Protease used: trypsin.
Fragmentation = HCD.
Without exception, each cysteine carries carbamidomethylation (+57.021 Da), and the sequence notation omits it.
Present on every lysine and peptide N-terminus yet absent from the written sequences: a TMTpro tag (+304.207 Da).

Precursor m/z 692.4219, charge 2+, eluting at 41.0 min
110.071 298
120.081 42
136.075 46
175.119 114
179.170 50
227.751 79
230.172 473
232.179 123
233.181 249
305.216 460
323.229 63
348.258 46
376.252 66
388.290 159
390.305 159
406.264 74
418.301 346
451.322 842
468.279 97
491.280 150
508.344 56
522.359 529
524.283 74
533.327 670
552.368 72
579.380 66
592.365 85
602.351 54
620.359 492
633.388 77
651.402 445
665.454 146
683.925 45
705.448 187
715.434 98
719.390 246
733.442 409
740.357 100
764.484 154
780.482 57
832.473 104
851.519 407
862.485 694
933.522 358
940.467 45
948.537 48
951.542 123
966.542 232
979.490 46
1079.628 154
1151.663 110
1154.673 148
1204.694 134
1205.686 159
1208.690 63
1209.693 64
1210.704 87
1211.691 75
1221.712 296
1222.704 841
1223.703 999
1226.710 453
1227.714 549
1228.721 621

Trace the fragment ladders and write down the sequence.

Neutral precursor mass: 1382.829 Da, from m/z 692.4219 at charge 2+.

In the y series, reading runs from the C-terminus and begins at water plus a proton (19.018):
y1 451.322: +432.304 = K(+304.21)
y2 522.359: +71.037 = A
y3 651.402: +129.043 = E
y4 764.484: +113.082 = L/I
y5 851.519: +87.035 = S
y6 966.542: +115.023 = D
From the final y ion to the full peptide (MH+): 417.29 = L/I with the terminal +304.21

b series, reading in from the N-terminus, initial value a proton (1.007):
b1 418.301: +417.294 = L/I with the terminal +304.21
b2 533.327: +115.026 = D
b3 620.359: +87.032 = S
b4 733.442: +113.083 = L/I
b5 862.485: +129.043 = E
b6 933.522: +71.037 = A
Step from the last b ion to MH+ less water: 432.30 = K(+304.21)

The matched peptide is LDSIEAK, calculated mass 1382.827 Da. Note that the steps do not separate L from I.

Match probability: 99%
What each peak is:
305.22,intact tag
390.31,a1
418.30,b1
451.32,y1
522.36,y2
533.33,b2
592.37,a3
602.35,b3-H2O
620.36,b3
633.39,y3-H2O
651.40,y3
705.45,a4
715.43,b4-H2O
733.44,b4
764.48,y4
851.52,y5
862.49,b5
933.52,b6
948.54,y6-H2O
966.54,y6